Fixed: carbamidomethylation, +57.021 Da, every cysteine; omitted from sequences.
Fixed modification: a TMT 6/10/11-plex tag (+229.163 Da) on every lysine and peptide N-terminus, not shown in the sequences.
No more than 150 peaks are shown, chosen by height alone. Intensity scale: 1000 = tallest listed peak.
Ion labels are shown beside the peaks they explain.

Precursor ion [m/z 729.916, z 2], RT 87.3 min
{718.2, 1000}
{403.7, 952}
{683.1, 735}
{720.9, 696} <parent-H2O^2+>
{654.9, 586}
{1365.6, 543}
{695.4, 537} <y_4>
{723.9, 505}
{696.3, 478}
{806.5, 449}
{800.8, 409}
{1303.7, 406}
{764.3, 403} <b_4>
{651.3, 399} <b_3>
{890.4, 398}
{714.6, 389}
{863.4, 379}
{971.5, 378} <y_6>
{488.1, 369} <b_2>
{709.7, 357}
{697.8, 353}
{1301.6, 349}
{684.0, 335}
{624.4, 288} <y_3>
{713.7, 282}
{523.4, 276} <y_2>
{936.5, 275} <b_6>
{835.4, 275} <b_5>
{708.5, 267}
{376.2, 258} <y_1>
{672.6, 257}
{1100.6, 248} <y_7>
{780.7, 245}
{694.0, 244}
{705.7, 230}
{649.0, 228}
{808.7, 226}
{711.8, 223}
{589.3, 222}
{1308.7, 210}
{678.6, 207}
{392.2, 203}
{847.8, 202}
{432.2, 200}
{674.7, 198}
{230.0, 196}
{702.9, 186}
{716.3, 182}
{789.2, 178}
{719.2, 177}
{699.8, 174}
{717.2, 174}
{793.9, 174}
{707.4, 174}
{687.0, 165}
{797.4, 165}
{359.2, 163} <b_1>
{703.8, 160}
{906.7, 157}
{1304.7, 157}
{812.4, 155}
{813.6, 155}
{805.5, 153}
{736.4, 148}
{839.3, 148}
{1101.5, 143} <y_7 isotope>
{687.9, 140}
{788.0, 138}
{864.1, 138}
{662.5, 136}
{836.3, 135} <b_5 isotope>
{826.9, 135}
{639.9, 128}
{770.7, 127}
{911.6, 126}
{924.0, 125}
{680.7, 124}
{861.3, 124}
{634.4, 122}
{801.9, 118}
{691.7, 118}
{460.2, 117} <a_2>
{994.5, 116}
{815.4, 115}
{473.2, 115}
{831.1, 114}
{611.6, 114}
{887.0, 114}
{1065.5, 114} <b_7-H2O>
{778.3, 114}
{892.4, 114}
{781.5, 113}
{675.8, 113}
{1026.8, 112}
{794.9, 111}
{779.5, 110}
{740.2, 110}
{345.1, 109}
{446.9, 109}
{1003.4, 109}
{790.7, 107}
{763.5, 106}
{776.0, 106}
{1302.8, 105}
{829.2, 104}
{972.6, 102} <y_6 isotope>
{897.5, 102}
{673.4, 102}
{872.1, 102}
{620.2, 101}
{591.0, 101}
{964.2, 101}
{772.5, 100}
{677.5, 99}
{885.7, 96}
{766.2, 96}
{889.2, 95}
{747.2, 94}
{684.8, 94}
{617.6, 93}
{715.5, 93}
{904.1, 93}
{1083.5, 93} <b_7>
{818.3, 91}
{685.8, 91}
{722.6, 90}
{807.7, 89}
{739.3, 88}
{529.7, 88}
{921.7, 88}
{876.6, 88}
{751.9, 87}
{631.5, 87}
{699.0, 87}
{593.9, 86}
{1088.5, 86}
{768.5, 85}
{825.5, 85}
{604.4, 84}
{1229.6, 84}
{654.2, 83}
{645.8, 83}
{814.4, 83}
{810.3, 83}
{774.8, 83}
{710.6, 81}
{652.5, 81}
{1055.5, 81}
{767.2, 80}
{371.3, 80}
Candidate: EEYIATFK
Probability: 99%
Alternative assignments: none found
Formula: C63[13C]8H109N11[15N]2O19
Theoretical neutral mass: 1457.8172 Da
Bonds covered: 7 of 7
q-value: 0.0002
Measured neutral mass: 1457.817 Da

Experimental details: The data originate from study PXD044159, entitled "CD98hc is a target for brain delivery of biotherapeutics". Species of origin: Homo sapiens. Proteolysis: trypsin. Measured on Orbitrap Fusion (CID). MS2 resolution: low (0.5 m/z tolerance).